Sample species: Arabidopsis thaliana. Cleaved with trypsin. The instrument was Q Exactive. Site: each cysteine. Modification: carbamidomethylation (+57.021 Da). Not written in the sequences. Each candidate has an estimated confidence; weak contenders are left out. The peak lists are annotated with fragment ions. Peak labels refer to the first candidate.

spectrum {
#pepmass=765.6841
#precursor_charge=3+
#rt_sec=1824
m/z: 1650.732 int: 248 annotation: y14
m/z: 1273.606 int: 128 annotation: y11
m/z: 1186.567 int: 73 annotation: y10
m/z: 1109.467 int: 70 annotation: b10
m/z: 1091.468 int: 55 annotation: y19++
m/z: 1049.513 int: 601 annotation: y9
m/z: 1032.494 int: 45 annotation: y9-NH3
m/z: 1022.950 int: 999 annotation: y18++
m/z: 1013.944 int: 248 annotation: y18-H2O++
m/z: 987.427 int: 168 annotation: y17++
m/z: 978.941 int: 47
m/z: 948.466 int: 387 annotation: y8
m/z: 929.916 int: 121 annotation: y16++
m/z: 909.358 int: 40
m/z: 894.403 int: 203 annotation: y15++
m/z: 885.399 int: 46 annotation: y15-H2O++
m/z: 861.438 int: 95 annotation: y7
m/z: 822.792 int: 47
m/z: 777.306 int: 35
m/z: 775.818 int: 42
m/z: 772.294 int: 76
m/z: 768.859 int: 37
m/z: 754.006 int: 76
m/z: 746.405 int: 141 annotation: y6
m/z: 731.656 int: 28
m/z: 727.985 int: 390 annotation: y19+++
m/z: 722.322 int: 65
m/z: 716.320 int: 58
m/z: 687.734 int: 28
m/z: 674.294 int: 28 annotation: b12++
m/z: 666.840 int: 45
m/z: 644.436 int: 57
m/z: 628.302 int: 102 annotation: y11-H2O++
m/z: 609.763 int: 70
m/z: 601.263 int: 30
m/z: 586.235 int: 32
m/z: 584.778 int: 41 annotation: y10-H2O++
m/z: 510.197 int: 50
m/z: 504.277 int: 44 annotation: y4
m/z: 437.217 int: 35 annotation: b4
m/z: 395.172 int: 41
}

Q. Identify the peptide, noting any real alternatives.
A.
1) LHADAHDFDSHTSDLEEISR - 0.99